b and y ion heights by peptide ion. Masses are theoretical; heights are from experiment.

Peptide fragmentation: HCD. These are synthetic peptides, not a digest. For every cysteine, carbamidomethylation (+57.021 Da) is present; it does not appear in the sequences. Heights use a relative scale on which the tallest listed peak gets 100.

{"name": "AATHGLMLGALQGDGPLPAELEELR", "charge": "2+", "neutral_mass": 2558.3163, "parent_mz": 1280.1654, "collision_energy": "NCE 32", "peak_list": [[1223.663, 100, "y11"], [551.294, 58, "b6"], [682.334, 53, "b7"], [956.505, 49, "y8"], [795.418, 38, "b8"], [438.210, 34, "b5"], [1395.711, 32, "y13"], [923.477, 31, "b10"], [1764.913, 31, "y17"], [1336.668, 22, "b14"], [288.203, 18, "y2"], [381.188, 18, "b4"], [852.440, 18, "b9"], [175.119, 17, "y1"], [1036.561, 17, "b11"], [659.372, 16, "y5"], [1523.770, 16, "y14"], [1164.619, 15, "b12"], [1636.854, 14, "y15"], [1166.642, 12, "y10"], [1877.997, 12, "y18"], [417.246, 11, "y3"], [1338.690, 11, "y12"], [1158.604, 10, "y22++"], [546.288, 9, "y4"], [1707.891, 9, "y16"], [1603.826, 8, "b17"], [788.415, 7, "y6"], [1221.641, 5, "b13"], [1209.128, 4, "y23++"], [859.452, 3, "y7"], [1393.689, 3, "b15"], [1244.647, 2, "y24++"], [1490.742, 2, "b16"]]}

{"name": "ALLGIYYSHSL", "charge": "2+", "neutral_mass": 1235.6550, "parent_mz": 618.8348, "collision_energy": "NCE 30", "peak_list": [[185.128, 100, "b2"], [769.352, 86, "y6"], [939.457, 83, "y8"], [355.234, 53, "b4"], [1052.541, 38, "y9"], [356.193, 37, "y3"], [606.288, 37, "y5"], [443.225, 33, "y4"], [882.436, 19, "y7"], [298.213, 15, "b3"], [794.445, 7, "b7"], [468.318, 6, "b5"], [526.774, 6, "y9++"], [441.721, 5, "y7++"], [110.071, 4, "immonium H"], [132.102, 3, "y1"], [219.134, 3, "y2"], [385.179, 3, "y6++"]]}

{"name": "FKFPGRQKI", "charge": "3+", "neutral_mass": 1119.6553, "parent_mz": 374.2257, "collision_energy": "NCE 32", "peak_list": [[349.719, 100, "y6++"], [698.431, 84, "y6"], [423.253, 26, "y7++"], [601.378, 25, "y5"], [276.171, 19, "b2"], [845.499, 9, "y7"], [132.102, 7, "y1"], [733.414, 4, "b6"], [260.197, 3, "y2"], [367.211, 3, "b6++"], [487.301, 3, "y8++"], [544.357, 2, "y4"]]}

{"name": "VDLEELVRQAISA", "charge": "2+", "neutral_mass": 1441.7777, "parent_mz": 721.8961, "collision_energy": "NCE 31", "peak_list": [[1153.621, 100, "b10"], [177.087, 96, "y2"], [541.796, 88, "b9++"], [645.368, 52, "y6"], [1266.705, 50, "b11"], [986.563, 49, "y9"], [744.436, 41, "y7"], [857.520, 41, "y8"], [215.103, 40, "b2"], [954.525, 36, "b8"], [1115.605, 35, "y10"], [577.314, 34, "b10++"], [328.187, 30, "b3"], [477.766, 25, "b8++"], [699.356, 22, "b6"], [1082.584, 21, "b9"], [457.229, 17, "b4"], [586.272, 12, "b5"], [290.171, 11, "y3"], [1228.690, 11, "y11"], [798.424, 9, "b7"], [1343.717, 7, "y12"], [672.362, 6, "y12++"], [633.856, 4, "b11++"]]}